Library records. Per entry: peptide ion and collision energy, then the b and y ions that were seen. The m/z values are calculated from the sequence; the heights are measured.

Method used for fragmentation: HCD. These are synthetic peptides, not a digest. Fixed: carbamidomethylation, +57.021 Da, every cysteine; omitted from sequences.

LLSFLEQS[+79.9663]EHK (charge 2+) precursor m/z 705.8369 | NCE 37
227.175 -- 100 "b(2)"
284.172 -- 55 "y(2)"
314.207 -- 37 "b(3)"
147.113 -- 34 "y(1)"
413.214 -- 32 "y(3)"
950.398 -- 20 "y(7)"
461.276 -- 11 "b(4)"

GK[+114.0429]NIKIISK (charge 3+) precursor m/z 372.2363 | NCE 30
234.145 -- 100 "y(2)"
460.313 -- 76 "y(4)"
347.229 -- 71 "y(3)"
408.271 -- 49 "y(7)++"
588.408 -- 46 "y(5)"
147.113 -- 44 "y(1)"
815.535 -- 44 "y(7)"
529.340 -- 41 "y(8)++"
701.492 -- 17 "y(6)"
294.708 -- 10 "y(5)++"
300.167 -- 10 "b(2)"
230.660 -- 7 "y(4)++"
351.250 -- 7 "y(6)++"
414.210 -- 5 "b(3)"
527.294 -- 5 "b(4)"
768.473 -- 5 "b(6)"

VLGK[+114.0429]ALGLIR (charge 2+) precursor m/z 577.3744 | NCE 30
941.589 -- 100 "y(8)"
642.430 -- 73 "y(6)"
471.298 -- 50 "y(8)++"
527.840 -- 42 "y(9)++"
458.309 -- 33 "y(4)"
571.393 -- 31 "y(5)"
213.160 -- 24 "b(2)"
442.787 -- 17 "y(7)++"
175.119 -- 11 "y(1)"
512.319 -- 11 "b(4)"
884.568 -- 11 "y(7)"
288.203 -- 9 "y(2)"
583.356 -- 7 "b(5)"
696.440 -- 6 "b(6)"
1054.673 -- 6 "y(9)"
401.287 -- 5 "y(3)"
270.181 -- 4 "b(3)"
866.546 -- 2 "b(8)"
979.630 -- 2 "b(9)"
753.462 -- 1 "b(7)"

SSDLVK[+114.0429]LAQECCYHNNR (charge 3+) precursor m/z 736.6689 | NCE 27
853.878 -- 100 "y(12)++"
732.809 -- 60 "y(11)++"
676.267 -- 46 "y(10)++"
903.401 -- 45 "b(14)++"
290.098 -- 39 "b(3)"
403.182 -- 26 "b(4)"
1017.468 -- 13 "y(15)++"
502.251 -- 11 "b(5)"
540.264 -- 11 "y(4)"
959.954 -- 11 "y(14)++"
1023.388 -- 11 "y(7)"
640.748 -- 10 "y(9)++"
1351.527 -- 9 "y(10)"
512.198 -- 8 "y(7)++"
703.327 -- 8 "y(5)"
1152.431 -- 8 "y(8)"
744.389 -- 7 "b(6)"
863.358 -- 7 "y(6)"
576.719 -- 6 "y(8)++"
1280.490 -- 6 "y(9)"
175.119 -- 5 "y(1)"
1464.611 -- 5 "y(11)"
175.071 -- 4 "b(2)"
857.473 -- 4 "b(7)"
289.162 -- 3 "y(2)"
928.510 -- 3 "b(8)"
432.182 -- 2 "y(6)++"

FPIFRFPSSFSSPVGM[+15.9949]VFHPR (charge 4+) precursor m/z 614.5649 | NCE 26
615.308 -- 100 "y(11)++"
737.710 -- 57 "y(19)+++"
528.276 -- 49 "y(9)++"
700.016 -- 37 "y(18)+++"
556.299 -- 32 "y(4)"
272.172 -- 29 "y(2)"
859.424 -- 27 "y(7)"
770.061 -- 26 "y(20)+++"
430.216 -- 25 "y(7)++"
571.792 -- 21 "y(10)++"
245.128 -- 20 "b(2)"
700.854 -- 19 "b(12)++"
409.231 -- 18 "y(3)"
655.367 -- 18 "y(5)"
827.425 -- 16 "b(15)++"
540.287 -- 11 "b(9)++"
352.520 -- 9 "y(9)+++"
732.359 -- 8 "y(13)++"
1055.546 -- 8 "y(9)"
401.705 -- 7 "y(6)++"
688.843 -- 7 "y(12)++"
802.403 -- 6 "y(6)"
900.943 -- 6 "b(16)++"
278.653 -- 5 "y(4)++"
496.771 -- 5 "b(8)++"
613.821 -- 5 "b(10)++"
650.993 -- 5 "y(17)+++"
657.338 -- 5 "b(11)++"
728.696 -- 5 "b(19)+++"
1079.567 -- 5 "b(9)"
205.119 -- 4 "y(3)++"
358.213 -- 4 "b(3)"
775.875 -- 4 "y(14)++"
808.450 -- 4 "b(6)"
950.477 -- 4 "b(17)++"
958.493 -- 4 "y(8)"
328.187 -- 3 "y(5)++"
549.936 -- 3 "y(15)+++"
661.382 -- 3 "b(5)"
749.380 -- 3 "b(13)++"
798.914 -- 3 "b(14)++"
824.401 -- 3 "y(15)++"
992.535 -- 3 "b(8)"
175.119 -- 2 "y(1)"
331.195 -- 2 "b(5)++"
404.729 -- 2 "b(6)++"
479.750 -- 2 "y(8)++"
1226.636 -- 2 "b(10)"
1400.700 -- 2 "b(12)"
598.959 -- 1 "y(16)+++"
1229.609 -- 1 "y(11)"

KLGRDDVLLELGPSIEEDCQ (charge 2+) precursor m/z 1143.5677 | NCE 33
1139.642 -- 100 "b(10)"
307.107 -- 68 "y(2)"
685.363 -- 59 "b(6)"
1010.599 -- 49 "b(9)"
1252.726 -- 45 "b(11)"
897.515 -- 39 "b(8)"
1309.747 -- 35 "b(12)"
570.336 -- 34 "b(5)"
147.076 -- 33 "y(1)"
1034.410 -- 29 "y(9)"
784.431 -- 27 "b(7)"
977.388 -- 27 "y(8)"
422.134 -- 18 "y(3)"
680.219 -- 14 "y(5)"
551.177 -- 13 "y(4)"
747.420 -- 10 "b(14)++"
626.867 -- 9 "b(11)++"
655.377 -- 9 "b(12)++"
1147.494 -- 9 "y(10)"
455.309 -- 8 "b(4)"
990.518 -- 8 "b(18)++"
793.303 -- 7 "y(6)"
868.483 -- 6 "b(16)++"
242.186 -- 3 "b(2)"
703.904 -- 2 "b(13)++"
803.962 -- 2 "b(15)++"
933.004 -- 2 "b(17)++"
1406.800 -- 2 "b(13)"
1493.832 -- 2 "b(14)"
1276.536 -- 1 "y(11)"

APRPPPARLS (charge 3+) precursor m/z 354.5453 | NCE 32
543.325 -- 100 "y(5)"
325.198 -- 59 "b(3)"
495.796 -- 48 "y(9)++"
737.430 -- 42 "y(7)"
446.272 -- 34 "y(4)"
422.251 -- 25 "b(4)"
447.269 -- 19 "y(8)++"
163.103 -- 15 "b(3)++"
640.378 -- 14 "y(6)"
211.629 -- 13 "b(4)++"
320.692 -- 7 "y(6)++"
369.219 -- 6 "y(7)++"
375.235 -- 6 "y(3)"
169.097 -- 5 "b(2)"
519.304 -- 3 "b(5)"
219.134 -- 2 "y(2)"
272.166 -- 2 "y(5)++"
260.156 -- 1 "b(5)++"
616.357 -- 1 "b(6)"

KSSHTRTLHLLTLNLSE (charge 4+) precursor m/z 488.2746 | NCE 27
801.957 -- 100 "b(14)++"
534.974 -- 83 "b(14)+++"
148.060 -- 71 "y(1)"
235.092 -- 39 "y(2)"
744.936 -- 25 "b(13)++"
572.669 -- 15 "b(15)+++"
688.394 -- 14 "b(12)++"
637.870 -- 13 "b(11)++"
459.265 -- 12 "b(12)+++"
581.328 -- 11 "b(10)++"
601.679 -- 10 "b(16)+++"
524.786 -- 8 "b(9)++"
496.960 -- 7 "b(13)+++"
520.293 -- 7 "y(9)++"
858.499 -- 7 "b(15)++"
387.888 -- 3 "b(10)+++"
425.582 -- 3 "b(11)+++"
456.257 -- 2 "b(8)++"
676.351 -- 2 "y(6)"
348.177 -- 1 "y(3)"